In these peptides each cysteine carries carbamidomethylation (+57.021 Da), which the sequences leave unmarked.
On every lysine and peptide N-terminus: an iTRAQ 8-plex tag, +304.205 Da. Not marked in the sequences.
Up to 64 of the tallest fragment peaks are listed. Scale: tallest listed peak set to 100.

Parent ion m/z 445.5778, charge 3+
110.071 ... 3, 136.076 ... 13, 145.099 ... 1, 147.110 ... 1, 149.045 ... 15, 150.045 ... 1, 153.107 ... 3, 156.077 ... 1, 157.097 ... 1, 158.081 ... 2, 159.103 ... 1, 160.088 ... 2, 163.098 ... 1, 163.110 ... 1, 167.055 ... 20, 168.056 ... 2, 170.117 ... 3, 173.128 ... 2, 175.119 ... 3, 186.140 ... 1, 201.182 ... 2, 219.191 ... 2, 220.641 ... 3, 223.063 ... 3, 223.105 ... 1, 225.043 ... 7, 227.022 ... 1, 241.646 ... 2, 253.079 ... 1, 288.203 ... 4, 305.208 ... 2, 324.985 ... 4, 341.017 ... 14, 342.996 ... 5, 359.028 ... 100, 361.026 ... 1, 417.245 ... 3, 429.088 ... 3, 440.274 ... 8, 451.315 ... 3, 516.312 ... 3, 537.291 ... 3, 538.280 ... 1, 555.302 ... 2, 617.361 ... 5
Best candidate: YSYTVELR
P(correct): 0.99
Precursor error: -5.2 ppm
Protein match: Carboxypeptidase B (C7M84_024973, A0A3R7SYN4)
Protein positions: 183-190
Protein's organism: Penaeus vannamei
Labelled peaks:
136.08  Imm-Y
175.12  y1+
288.20  y2+
417.25  y3+
516.31  y4+
537.29  b2-H2O+
555.30  b2+
617.36  y5+

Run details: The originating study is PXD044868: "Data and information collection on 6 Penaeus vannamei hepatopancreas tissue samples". Taxonomy: Penaeus vannamei. Experimental condition: material: hepatopancreas; treatment: white spot syndrome virus infection; time: 12 h post infection. The peptides result from digestion with trypsin. The data come from Q Exactive HF.